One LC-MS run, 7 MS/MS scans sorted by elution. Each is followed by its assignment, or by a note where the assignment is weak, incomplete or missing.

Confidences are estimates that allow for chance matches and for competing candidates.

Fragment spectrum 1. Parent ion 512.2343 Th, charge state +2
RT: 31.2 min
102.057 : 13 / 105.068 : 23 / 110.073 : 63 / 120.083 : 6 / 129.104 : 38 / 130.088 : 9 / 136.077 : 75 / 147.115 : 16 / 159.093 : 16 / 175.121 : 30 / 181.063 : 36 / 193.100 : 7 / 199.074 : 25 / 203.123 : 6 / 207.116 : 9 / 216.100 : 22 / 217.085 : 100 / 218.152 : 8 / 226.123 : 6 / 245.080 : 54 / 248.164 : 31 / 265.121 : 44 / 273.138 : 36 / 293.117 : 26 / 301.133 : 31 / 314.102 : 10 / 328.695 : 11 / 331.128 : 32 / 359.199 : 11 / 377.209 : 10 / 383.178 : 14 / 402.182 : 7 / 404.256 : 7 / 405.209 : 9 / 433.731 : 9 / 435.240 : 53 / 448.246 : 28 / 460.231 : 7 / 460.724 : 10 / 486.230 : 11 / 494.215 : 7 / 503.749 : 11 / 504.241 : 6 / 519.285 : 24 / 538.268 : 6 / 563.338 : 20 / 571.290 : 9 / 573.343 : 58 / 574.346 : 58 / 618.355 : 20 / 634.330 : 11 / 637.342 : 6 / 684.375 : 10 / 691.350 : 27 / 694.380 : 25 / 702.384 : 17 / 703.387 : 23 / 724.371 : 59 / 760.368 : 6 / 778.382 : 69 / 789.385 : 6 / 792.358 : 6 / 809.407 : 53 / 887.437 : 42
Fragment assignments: 147.115 y1 +K, 248.164 y2 +T, 377.209 y3 +E, 448.246 y4 +A, 634.330 y5 +W, 691.350 y6 +G, 778.382 y7 +S, 245.080 b2 +DE, 129.104 y1-H2O, 130.088 y1-NH3, 359.199 y3-H2O, 760.368 y7-H2O, 314.102 b3-H2O, 217.085 a2, 402.182 int. SGWA, 102.057 Imm-E, 159.093 Imm-W
Peptide: DESGWAETK with an M+1 precursor 0.99

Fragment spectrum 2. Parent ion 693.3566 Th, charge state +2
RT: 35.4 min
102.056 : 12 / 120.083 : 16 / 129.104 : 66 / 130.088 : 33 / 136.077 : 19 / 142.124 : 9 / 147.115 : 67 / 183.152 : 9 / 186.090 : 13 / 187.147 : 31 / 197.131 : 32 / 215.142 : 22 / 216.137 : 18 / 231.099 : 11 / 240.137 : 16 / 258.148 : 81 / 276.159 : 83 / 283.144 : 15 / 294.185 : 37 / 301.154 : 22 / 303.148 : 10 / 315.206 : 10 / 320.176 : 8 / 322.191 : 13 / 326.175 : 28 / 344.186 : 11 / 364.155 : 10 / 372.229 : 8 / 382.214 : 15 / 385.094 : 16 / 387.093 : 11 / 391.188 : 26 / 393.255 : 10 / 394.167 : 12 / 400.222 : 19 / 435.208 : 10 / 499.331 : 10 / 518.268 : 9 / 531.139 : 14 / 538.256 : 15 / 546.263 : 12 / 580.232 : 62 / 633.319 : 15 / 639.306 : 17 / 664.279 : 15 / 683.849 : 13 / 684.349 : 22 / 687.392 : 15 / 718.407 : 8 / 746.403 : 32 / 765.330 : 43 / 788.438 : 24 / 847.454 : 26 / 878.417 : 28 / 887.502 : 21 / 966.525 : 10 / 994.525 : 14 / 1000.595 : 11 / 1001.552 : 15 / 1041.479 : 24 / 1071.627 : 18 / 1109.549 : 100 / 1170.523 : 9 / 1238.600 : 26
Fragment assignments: 147.115 y1 +K, 276.159 y2 +E, 391.188 y3 +D, 538.256 y4 +F, 639.306 y5 +T, 320.176 b2 +YR, 633.319 b5 +QNA, 746.403 b6 +L, 847.454 b7 +T, 994.525 b8 +F, 1109.549 b9 +D, 1238.600 b10 +E, 129.104 y1-H2O, 130.088 y1-NH3, 258.148 y2-H2O, 303.148 b2-NH3, 718.407 a6, 966.525 a8, 683.849 p-H2O++, 684.349 p-NH3++, 186.090 int. NA, 187.147 int. LT-CO, 197.131 int. LT-H2O, 215.142 int. LT, 364.155 int. TFD, 400.222 int. NALT, 102.056 Imm-E, 120.083 Imm-F, 136.077 Imm-Y
Peptide: YRQNALTFDEK with an M+1 precursor 0.99

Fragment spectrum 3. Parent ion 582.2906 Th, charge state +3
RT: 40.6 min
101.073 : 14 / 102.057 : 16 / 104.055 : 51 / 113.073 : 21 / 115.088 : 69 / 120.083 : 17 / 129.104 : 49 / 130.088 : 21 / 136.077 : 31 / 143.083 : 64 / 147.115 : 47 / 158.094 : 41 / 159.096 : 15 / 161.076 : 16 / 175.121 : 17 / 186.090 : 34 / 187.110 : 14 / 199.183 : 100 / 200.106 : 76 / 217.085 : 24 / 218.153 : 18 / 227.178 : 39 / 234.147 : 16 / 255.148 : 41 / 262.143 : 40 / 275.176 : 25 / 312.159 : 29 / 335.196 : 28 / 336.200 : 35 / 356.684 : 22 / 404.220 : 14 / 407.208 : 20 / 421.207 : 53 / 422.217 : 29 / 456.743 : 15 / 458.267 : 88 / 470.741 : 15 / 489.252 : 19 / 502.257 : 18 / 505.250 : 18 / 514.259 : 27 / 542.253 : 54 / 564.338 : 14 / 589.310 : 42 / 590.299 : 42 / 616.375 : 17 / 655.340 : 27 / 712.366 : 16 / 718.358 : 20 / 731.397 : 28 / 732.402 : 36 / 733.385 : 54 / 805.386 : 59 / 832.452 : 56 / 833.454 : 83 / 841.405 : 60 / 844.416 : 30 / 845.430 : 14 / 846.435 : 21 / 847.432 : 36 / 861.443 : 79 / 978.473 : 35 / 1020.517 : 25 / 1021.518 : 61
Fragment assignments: 147.115 y1 +K, 262.143 y2 +D, 458.267 y4 +PV, 589.310 y5 +M, 718.358 y6 +E, 805.386 y7 +S, 542.253 b5, 655.340 b6 +I, 712.366 b7 +G, 356.684 b7++, 841.405 b8 +E, 421.207 b8++, 470.741 b9++ +V, 514.259 b10++ +S, 129.104 y1-H2O, 130.088 y1-NH3, 505.250 b10-H2O++, 312.159 int. PVD, 102.057 Imm-E, 104.055 Imm-M
Peptide: IN[Ammonia-loss]GHHIGEVSEMPVDK 0.65

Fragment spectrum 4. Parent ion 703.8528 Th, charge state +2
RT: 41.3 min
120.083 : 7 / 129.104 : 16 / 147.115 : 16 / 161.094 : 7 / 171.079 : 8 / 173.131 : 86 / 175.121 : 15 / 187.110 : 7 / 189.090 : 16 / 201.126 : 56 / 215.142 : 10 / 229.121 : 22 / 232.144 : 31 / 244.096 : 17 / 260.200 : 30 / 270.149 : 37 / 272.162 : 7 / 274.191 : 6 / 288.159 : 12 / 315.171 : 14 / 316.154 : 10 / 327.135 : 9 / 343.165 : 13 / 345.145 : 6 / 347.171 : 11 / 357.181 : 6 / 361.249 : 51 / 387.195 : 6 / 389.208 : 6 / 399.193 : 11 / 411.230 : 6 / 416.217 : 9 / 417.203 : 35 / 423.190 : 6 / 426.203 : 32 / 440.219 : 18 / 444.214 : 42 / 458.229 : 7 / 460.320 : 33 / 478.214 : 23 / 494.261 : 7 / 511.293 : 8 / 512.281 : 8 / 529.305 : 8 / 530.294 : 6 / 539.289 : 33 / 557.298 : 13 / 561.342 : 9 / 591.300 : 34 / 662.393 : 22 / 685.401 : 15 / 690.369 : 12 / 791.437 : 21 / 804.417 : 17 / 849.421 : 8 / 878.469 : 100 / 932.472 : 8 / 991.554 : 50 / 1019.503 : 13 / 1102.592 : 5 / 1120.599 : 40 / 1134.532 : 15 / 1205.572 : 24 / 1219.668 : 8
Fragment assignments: 175.121 y1 +R, 232.144 y2 +G, 347.171 y3 +D, 478.214 y4 +M, 591.300 y5 +I, 690.369 y6 +V, 804.417 y7 +N, 932.472 y8 +Q, 1019.503 y9 +S, 1134.532 y10 +D, 1205.572 y11 +A, 201.126 b2 +SI, 272.162 b3 +A, 387.195 b4 +D, 458.229 y8-NH3++, 173.131 a2
Peptide: SIADSQNVIMDGR with an M+1 precursor 0.99

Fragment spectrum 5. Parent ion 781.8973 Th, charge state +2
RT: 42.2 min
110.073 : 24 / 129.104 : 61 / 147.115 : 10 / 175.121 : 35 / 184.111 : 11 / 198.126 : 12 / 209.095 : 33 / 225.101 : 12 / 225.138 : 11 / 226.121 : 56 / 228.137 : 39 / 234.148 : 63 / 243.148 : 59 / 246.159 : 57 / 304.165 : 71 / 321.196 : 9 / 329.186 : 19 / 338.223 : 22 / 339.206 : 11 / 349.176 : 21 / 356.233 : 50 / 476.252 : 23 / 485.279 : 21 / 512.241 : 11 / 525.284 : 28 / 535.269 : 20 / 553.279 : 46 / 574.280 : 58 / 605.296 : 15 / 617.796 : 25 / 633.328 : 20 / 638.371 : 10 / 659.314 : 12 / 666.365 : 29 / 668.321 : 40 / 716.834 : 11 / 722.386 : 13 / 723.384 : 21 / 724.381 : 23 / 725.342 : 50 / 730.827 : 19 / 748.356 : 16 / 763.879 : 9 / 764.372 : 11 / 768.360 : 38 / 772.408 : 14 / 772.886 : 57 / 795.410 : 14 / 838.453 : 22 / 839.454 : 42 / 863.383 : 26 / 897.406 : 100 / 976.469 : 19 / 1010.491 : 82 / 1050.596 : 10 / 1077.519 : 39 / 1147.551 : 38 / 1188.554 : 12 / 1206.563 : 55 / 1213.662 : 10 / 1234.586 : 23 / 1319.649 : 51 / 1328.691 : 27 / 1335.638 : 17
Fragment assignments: 175.121 y1 +R, 304.165 y2 +E, 633.328 y5 +ITD, 748.356 y6 +D, 863.383 y7 +D, 976.469 y8 +I, 1077.519 y9 +T, 1206.563 y10 +E, 1319.649 y11 +L, 724.381 y12++ +K, 243.148 b2 +NK, 356.233 b3 +L, 485.279 b4 +E, 1188.554 y10-H2O, 225.138 b2-H2O, 226.121 b2-NH3, 338.223 b3-H2O, 339.206 b3-NH3, 772.886 p-NH3++
Peptide: NKLETIDDITDER with an M+1 precursor 0.99

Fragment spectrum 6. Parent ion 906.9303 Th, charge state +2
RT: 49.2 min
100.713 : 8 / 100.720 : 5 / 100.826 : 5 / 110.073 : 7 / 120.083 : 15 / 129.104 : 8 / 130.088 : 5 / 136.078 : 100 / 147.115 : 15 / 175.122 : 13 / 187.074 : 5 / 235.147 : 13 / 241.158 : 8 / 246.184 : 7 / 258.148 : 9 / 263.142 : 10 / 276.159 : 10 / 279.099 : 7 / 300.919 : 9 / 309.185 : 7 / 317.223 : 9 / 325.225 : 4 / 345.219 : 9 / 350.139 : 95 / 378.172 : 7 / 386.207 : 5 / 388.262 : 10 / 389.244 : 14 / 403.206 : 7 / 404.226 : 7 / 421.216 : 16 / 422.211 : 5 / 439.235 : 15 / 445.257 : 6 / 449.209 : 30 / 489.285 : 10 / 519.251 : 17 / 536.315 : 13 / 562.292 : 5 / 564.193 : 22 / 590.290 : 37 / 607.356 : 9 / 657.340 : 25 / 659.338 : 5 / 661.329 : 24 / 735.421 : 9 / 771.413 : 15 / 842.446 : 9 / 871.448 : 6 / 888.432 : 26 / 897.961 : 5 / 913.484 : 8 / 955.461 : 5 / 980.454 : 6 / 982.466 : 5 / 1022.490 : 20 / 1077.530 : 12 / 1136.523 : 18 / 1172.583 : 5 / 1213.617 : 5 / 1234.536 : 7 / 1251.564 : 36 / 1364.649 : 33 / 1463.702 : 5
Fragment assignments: 147.115 y1 +K, 276.159 y2 +E, 389.244 y3 +L, 536.315 y4 +F, 607.356 y5 +A, 1022.490 y9, 1251.564 y11 +DN, 1364.649 y12 +L, 187.074 b2 +AD, 350.139 b3 +Y, 449.209 b4 +V, 562.292 b5 +L, 129.104 y1-H2O, 130.088 y1-NH3, 258.148 y2-H2O, 1234.536 y11-NH3, 421.216 a4, 235.147 int. YV-CO, 263.142 int. YV, 279.099 int. DY, 378.172 int. DYV, 120.083 Imm-F, 136.078 Imm-Y
Peptide: ADYVLDNN[Deamidated]GDQAFLEK 0.95

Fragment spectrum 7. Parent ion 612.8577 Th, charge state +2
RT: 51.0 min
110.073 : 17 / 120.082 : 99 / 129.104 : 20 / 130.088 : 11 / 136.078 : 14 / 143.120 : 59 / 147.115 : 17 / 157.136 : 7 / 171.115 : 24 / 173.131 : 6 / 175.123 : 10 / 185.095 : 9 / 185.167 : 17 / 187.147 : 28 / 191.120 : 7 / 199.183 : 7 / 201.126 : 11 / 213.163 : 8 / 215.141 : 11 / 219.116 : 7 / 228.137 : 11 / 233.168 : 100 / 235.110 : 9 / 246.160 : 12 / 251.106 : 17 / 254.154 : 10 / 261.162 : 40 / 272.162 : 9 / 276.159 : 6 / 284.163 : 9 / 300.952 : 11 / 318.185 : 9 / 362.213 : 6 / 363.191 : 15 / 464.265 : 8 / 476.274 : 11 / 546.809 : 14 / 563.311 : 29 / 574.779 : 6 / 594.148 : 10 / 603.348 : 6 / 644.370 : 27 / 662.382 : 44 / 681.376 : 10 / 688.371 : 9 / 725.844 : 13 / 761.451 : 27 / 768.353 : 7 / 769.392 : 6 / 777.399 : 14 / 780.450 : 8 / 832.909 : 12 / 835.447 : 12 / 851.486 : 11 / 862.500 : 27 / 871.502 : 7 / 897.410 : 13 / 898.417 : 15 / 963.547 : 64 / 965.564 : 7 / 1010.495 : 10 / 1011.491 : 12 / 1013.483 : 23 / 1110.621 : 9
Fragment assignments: 147.115 y1 +K, 276.159 y2 +E, 363.191 y3 +S, 476.274 y4 +L, 563.311 y5 +S, 662.382 y6 +V, 761.451 y7 +V, 862.500 y8 +T, 963.547 y9 +T, 1110.621 y10 +F, 261.162 b2 +LF, 362.213 b3 +T, 129.104 y1-H2O, 130.088 y1-NH3, 644.370 y6-H2O, 546.809 y10-H2O++, 233.168 a2, 603.348 p-H2O++, 173.131 int. TV-CO, 201.126 int. TV, 120.082 Imm-F
Peptide: LFTTVVSLSEK with an M+1 precursor 0.99

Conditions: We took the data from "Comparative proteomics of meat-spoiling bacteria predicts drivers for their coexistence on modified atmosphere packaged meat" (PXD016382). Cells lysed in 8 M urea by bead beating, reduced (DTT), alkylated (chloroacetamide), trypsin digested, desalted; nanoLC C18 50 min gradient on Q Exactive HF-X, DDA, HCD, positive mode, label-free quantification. Sample details: material: bacterial cells; medium: meat simulation medium; time: exponential growth phase. Proteolytic enzyme: trypsin. Note that the data were acquired on Q Exactive HF-X with HCD fragmentation.